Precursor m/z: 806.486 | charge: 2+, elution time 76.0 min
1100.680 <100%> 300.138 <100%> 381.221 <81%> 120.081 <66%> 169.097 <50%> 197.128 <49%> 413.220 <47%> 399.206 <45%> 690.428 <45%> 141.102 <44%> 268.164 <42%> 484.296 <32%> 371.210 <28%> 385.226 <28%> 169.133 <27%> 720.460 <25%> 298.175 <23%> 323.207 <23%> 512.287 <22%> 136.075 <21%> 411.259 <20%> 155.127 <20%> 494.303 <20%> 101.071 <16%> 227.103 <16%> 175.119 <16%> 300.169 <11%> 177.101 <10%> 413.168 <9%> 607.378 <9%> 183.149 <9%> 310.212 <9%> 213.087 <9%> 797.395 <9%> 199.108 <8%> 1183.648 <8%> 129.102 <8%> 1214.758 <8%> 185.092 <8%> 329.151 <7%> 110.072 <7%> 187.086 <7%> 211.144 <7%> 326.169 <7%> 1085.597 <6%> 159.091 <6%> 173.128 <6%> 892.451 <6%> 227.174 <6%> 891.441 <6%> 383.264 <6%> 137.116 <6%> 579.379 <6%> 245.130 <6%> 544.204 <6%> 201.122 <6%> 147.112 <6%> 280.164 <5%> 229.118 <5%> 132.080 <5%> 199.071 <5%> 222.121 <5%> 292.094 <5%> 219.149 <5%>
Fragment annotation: y(1) +K(+8.01) (155.13) | y(3) +PE (381.22) | y(4) +L (494.30) | y(6) +PV (690.43) | y(10) (1100.68) | y(11)^2 +L (607.38) | b(2) +VP (197.13) | b(3) +A (268.16) | b(4) +M (399.21) | b(5) +L (512.29) | y(1)-H2O (137.12) | a(2) (169.13) | a(4) (371.21) | a(5) (484.30) | int. LPS-H2O (280.16) | int. LPS (298.18) | int. PAM (300.14) | int. LPV (310.21) | int. LPSL (411.26) | int. PAML (413.22)
Best match: VPAMLPSLLPVLPEK(+8.01)
Estimated probability: 99%
Close rivals: -
Formula: C70[13C]6H130N14[15N]2O19S; Explained intensity: 58%; Cleavages seen: 8 of 14; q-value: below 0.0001; Protein match: Transcription initiation factor TFIID subunit 3 (TAF3, Q5VWG9); Neutral mass: 1610.957 Da

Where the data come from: Source species: Homo sapiens. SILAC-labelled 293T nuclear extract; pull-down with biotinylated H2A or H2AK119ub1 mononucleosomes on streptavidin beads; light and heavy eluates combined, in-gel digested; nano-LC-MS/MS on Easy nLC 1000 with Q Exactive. Recorded for this sample: strain: HEK293T; material: nuclear extract pull-down; extract: mononucleosome pull-down, in-gel digest; bait: H2AK119ub1 mononucleosome and unmodified H2A mononucleosome mixed. The proteins had been digested by trypsin. Spectra were acquired by HCD fragmentation; the instrument was Q Exactive.